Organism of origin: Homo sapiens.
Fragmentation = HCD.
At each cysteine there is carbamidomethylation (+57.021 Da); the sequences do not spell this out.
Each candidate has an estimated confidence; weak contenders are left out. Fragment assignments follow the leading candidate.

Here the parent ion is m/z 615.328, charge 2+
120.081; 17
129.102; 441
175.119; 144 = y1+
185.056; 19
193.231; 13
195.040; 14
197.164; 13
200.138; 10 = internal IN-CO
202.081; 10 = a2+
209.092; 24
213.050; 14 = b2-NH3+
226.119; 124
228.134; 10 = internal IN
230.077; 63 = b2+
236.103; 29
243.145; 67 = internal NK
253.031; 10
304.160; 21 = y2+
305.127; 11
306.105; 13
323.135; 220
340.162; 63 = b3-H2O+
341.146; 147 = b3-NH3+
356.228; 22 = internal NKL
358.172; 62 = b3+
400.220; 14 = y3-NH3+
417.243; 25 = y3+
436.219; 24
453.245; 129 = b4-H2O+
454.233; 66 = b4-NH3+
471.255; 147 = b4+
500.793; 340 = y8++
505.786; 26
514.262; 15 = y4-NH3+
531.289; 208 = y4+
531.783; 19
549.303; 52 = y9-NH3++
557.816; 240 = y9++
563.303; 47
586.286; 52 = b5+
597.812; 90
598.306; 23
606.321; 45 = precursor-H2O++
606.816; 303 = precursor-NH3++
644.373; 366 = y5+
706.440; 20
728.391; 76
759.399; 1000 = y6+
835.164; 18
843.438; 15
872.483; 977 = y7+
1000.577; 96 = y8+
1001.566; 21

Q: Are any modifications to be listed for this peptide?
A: Modifications to report: none.

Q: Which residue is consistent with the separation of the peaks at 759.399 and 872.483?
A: The gap is 113.084, which matches leucine or isoleucine (L/I), residue mass 113.084.

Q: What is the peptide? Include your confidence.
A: DNKLDINLER
Match confidence: very strong

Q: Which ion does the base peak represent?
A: The ion y6+ accounts for m/z 759.399: the last 6 residues (DINLER), charge 1+.

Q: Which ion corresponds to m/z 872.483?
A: m/z 872.483, ion y7+, the last 7 residues (LDINLER), charge 1+.